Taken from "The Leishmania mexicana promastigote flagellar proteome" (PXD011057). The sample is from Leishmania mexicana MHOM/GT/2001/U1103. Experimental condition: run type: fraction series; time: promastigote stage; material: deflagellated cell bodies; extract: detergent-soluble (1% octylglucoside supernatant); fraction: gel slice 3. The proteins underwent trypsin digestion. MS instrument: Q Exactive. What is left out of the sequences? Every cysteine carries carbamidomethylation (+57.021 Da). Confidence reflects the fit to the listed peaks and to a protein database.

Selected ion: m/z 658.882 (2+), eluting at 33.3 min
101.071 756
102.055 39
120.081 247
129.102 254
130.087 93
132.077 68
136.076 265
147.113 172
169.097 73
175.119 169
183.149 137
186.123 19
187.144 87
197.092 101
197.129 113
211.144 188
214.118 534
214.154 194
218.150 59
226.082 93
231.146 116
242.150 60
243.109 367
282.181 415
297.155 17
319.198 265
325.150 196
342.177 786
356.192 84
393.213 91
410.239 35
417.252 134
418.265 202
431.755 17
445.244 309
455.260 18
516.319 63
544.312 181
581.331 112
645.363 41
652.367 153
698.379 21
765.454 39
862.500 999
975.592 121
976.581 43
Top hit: VNQLPLAYVTAK
ID confidence: 99%
Mods: none
Molecular formula: C61H101N15O17
Calculated monoisotopic mass: 1315.7500 Da
Share of listed intensity explained: 84%
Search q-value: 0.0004
Source protein: Coatomer subunit alpha (LMXM_33_4310, E9B5M6)
Residues: 735-746
Protein's organism: Leishmania mexicana
Fragment matches:
  101.071 Q immonium
  129.102 y(1)-H2O
  130.087 y(1)-NH3
  136.076 Y immonium
  147.113 y(1)
  183.149 int(LP-CO)
  186.123 a(2)
  197.092 b(2)-NH3
  211.144 int(LP)
  214.118 b(2)
  214.154 int(QL-CO)
  218.150 y(2)
  242.150 int(QL)
  243.109 int(NQ)
  282.181 int(PLA)
  319.198 y(3)
  325.150 b(3)-NH3
  342.177 b(3)
  356.192 int(NQL)
  418.265 y(4)
  431.755 y(8)^2
  445.244 int(PLAY)
  455.260 b(4)
  544.312 int(PLAYV)
  581.331 y(5)
  645.363 int(PLAYVT)
  652.367 y(6)
  765.454 y(7)
  862.500 y(8)
  975.592 y(9)